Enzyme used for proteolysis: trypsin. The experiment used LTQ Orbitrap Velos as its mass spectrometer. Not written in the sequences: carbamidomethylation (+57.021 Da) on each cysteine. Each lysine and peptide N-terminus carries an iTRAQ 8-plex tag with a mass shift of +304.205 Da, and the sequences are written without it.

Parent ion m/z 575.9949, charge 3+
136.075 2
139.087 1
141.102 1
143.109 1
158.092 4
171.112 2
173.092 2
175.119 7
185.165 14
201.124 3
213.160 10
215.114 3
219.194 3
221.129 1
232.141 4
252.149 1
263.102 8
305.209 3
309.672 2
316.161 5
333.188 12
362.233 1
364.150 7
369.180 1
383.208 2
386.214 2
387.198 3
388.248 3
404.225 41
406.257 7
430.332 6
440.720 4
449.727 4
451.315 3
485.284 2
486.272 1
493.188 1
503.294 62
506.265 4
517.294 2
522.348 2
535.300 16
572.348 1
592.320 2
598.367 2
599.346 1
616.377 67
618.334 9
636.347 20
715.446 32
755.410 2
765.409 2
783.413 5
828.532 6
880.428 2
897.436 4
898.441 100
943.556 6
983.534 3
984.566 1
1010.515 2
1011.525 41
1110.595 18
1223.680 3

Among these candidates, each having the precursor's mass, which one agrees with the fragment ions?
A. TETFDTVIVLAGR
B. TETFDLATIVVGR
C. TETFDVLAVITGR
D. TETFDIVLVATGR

D, sequence TETFDIVLVATGR. Count the b and y ions that match: 9 for A, 11 for B, 12 for C and 18 for D.

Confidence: 0.99
Peak assignments: 158.092 -> y1-NH3 | 171.112 -> internal-VA | 173.092 -> internal-AT | 175.119 -> y1 | 185.165 -> internal-IV-CO | 213.160 -> internal-IV | 215.114 -> y2-NH3 | 232.141 -> y2 | 252.149 -> y5++ | 263.102 -> internal-FD | 316.161 -> y3-NH3 | 333.188 -> y3 | 364.150 -> internal-TFD | 386.214 -> y4-H2O | 387.198 -> y4-NH3 | 404.225 -> y4 | 406.257 -> b1 | 485.284 -> y5-H2O | 486.272 -> y5-NH3 | 503.294 -> y5 | 517.294 -> b2-H2O | 535.300 -> b2 | 598.367 -> y6-H2O | 599.346 -> y6-NH3 | 616.377 -> y6 | 618.334 -> b3-H2O | 636.347 -> b3 | 715.446 -> y7 | 765.409 -> b4-H2O | 783.413 -> b4 | 828.532 -> y8 | 880.428 -> b5-H2O | 898.441 -> b5 | 943.556 -> y9 | 983.534 -> a6 | 1011.525 -> b6 | 1110.595 -> b7 | 1223.680 -> b8